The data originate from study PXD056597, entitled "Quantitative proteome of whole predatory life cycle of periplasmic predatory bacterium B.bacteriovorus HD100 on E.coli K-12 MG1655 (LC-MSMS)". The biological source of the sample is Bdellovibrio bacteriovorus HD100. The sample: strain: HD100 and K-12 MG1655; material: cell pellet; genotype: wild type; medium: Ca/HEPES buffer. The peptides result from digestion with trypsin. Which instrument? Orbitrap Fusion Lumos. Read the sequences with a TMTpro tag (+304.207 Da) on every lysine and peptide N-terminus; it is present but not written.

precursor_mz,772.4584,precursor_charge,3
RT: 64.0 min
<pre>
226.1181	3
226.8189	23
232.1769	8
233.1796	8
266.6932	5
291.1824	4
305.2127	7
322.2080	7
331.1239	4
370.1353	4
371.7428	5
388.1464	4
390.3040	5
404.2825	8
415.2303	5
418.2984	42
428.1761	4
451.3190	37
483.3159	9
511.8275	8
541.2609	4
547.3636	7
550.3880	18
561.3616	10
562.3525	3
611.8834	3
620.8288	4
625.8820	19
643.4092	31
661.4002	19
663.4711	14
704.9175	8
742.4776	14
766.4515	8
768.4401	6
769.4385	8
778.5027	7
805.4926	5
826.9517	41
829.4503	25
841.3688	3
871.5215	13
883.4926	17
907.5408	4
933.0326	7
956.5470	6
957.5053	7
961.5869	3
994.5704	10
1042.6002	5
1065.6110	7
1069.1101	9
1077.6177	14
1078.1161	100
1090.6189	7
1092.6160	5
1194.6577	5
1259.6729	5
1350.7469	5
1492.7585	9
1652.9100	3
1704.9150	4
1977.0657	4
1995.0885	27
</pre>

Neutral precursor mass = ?
It is 2314.353 Da, since (m/z − 1.00728) × 3 gives that value.

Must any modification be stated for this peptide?
No modification to report.

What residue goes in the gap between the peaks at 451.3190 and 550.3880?
For a gap of 99.0690, the match is valine (V), with residue mass 99.0684.

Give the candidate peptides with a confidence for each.
VKEGVEASEDLVK
Confidence: secure
Also possible: none

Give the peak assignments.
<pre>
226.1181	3 [?]
226.8189	23 [?]
232.1769	8 [?]
233.1796	8 [?]
266.6932	5 [?]
291.1824	4 [?]
305.2127	7 [intact tag]
322.2080	7 [?]
331.1239	4 [?]
370.1353	4 [?]
371.7428	5 [?]
388.1464	4 [?]
390.3040	5 [?]
404.2825	8 [b1]
415.2303	5 [?]
418.2984	42 [?]
428.1761	4 [?]
451.3190	37 [y1]
483.3159	9 [b3^2+]
511.8275	8 [b4^2+]
541.2609	4 [?]
547.3636	7 [?]
550.3880	18 [y2]
561.3616	10 [b5^2+]
562.3525	3 [?]
611.8834	3 [?]
620.8288	4 [?]
625.8820	19 [b6^2+]
643.4092	31 [?]
661.4002	19 [b7^2+]
663.4711	14 [y3]
704.9175	8 [b8^2+]
742.4776	14 [?]
766.4515	8 [p-H2O^3+]
768.4401	6 [?]
769.4385	8 [b9^2+]
778.5027	7 [y4]
805.4926	5 [?]
826.9517	41 [b10^2+]
829.4503	25 [?]
841.3688	3 [?]
871.5215	13 [?]
883.4926	17 [b11^2+]
907.5408	4 [y5]
933.0326	7 [b12^2+]
956.5470	6 [y12^2+]
957.5053	7 [?]
961.5869	3 [?]
994.5704	10 [y6]
1042.6002	5 [?]
1065.6110	7 [y7]
1069.1101	9 [?]
1077.6177	14 [?]
1078.1161	100 [?]
1090.6189	7 [?]
1092.6160	5 [?]
1194.6577	5 [y8]
1259.6729	5 [?]
1350.7469	5 [y10]
1492.7585	9 [?]
1652.9100	3 [b10]
1704.9150	4 [?]
1977.0657	4 [?]
1995.0885	27 [?]
</pre>

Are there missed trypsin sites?
It contains 1, located after K2.

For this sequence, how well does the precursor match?
Calculation gives m/z 772.4595, hence an error of -1.4 ppm.

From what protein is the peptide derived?
DUF883 domain-containing protein (Bd1524, Q6MMU9), residues 39 to 51.

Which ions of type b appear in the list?
b1, b3, b4, b5, b6, b7, b8, b9, b10, b11 and b12.